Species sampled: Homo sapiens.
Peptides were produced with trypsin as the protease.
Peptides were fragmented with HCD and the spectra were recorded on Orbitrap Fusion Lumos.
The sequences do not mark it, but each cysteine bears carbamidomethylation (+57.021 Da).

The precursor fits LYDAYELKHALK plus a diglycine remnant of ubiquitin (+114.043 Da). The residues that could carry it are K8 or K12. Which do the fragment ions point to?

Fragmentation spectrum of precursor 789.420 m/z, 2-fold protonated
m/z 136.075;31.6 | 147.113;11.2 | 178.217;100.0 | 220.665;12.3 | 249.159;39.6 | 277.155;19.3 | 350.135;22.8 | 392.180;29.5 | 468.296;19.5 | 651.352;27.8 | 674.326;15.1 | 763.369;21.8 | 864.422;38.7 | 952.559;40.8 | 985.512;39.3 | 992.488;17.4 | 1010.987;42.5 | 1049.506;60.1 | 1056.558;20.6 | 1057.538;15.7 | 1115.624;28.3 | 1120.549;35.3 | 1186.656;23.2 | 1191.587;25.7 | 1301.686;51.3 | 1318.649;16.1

With the modification on K8 there is a fit to y1 at 147.113, y4 at 468.296 and b10 at 1318.649; with it on K12 there is not. The modified site is K8, giving LYDAYELK[GG]HALK.

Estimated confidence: 99%
Assigned peaks: 136.075: Y immonium; 147.113: y1; 249.159: a2; 277.155: b2; 350.135: internal YDA; 392.180: b3; 468.296: y4; 651.352: y10^2+; 952.559: y7; 1115.624: y8; 1186.656: y9; 1301.686: y10; 1318.649: b10
Likely interfering peptide: GLSEAAGQTAQM[Oxidation]LER, 2+, precursor 789.38. Ions: 864.422: y7; 992.488: y8; 1049.506: y9; 1120.549: y10; 1191.587: y11